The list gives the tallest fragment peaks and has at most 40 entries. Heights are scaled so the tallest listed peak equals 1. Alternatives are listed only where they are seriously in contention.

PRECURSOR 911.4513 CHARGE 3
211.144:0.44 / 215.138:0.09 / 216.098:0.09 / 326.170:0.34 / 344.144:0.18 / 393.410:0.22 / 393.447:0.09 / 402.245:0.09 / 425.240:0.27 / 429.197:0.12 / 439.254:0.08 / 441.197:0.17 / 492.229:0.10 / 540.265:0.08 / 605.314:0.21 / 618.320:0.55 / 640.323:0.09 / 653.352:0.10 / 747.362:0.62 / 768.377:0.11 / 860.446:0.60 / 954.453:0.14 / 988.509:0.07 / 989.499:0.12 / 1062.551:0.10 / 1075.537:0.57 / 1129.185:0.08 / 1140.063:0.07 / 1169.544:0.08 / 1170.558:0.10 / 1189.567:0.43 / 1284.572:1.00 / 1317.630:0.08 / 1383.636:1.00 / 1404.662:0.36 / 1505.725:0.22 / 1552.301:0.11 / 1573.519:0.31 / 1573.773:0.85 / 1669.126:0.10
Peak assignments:
344.144 → b3
402.245 → y3
540.265 → b5-H2O
618.320 → y5
653.352 → b6-H2O
747.362 → y6
860.446 → y7
988.509 → y8
1075.537 → y9
1189.567 → y10
1317.630 → y11
1404.662 → y12
1505.725 → y13
Peptide call: VDELTIEVNTLTSQNSQLESENLR
Estimated probability: 90%
Elemental formula: C113H190N32O46
Calculated monoisotopic mass: 2731.3512 Da
Precursor mass error: -7.0 ppm
Matched intensity: 38%
Bond coverage: 11 of 23
Likely interfering peptide: IDPLVDSQWYLDETK (2+, m/z 911.45): b3 326.170, b4 439.254, y4 492.229, y5 605.314, y6 768.377, y7 954.453, y9 1169.544, y10 1284.572, y11 1383.636

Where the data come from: The biological source of the sample is Schistosoma mansoni. Sample details: material: esophageal fragment of adult worm; time: adult, 45 days after mouse infection. The protease used was trypsin. Note that the instrument was Q Exactive HF.